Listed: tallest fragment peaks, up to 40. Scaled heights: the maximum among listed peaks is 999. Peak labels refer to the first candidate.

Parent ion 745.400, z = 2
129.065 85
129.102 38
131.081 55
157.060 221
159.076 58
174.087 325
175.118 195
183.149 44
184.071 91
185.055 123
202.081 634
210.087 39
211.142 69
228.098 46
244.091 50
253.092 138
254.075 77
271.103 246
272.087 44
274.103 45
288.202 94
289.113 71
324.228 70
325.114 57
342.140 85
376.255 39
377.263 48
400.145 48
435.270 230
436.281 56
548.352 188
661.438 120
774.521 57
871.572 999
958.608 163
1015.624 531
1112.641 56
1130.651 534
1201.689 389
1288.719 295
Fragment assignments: 175.118 [y(1) +R], 288.202 [y(2) +L], 435.270 [y(3) +F], 548.352 [y(4) +L], 661.438 [y(5) +L], 774.521 [y(6) +L], 871.572 [y(7) +P], 958.608 [y(8) +S], 1015.624 [y(9) +G], 1130.651 [y(10) +D], 1201.689 [y(11) +A], 1288.719 [y(12) +S], 202.081 [b(2) +NS], 289.113 [b(3) +S], 1112.641 [y(10)-H2O], 184.071 [b(2)-H2O], 185.055 [b(2)-NH3], 271.103 [b(3)-H2O], 272.087 [b(3)-NH3], 342.140 [b(4)-H2O], 174.087 [a(2)], 131.081 [SA-CO internal], 159.076 [SA internal], 183.149 [PL-CO internal], 211.142 [PL internal], 244.091 [ADG internal], 274.103 [SAD internal], 324.228 [PLL internal]
Top hit: NSSADGSPLLLFLR
Est. probability: 99%
Modified residues: none | Chemical formula: C66H108N18O21 | Calculated mass: 1488.7936 Da | Backbone bonds with an ion: 12 of 13 | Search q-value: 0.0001 | From protein: Nucleolar protein 9 (Nop9, Q8BMC4) | Residues whose order the peaks leave open: N1-S2

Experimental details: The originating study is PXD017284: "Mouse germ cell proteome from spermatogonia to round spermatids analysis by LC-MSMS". The origin of the sample is Mus musculus. Recorded for this sample: material: male germ cells; fraction: fraction 5. Protease: trypsin. Run on Q Exactive HF, fragmented with HCD.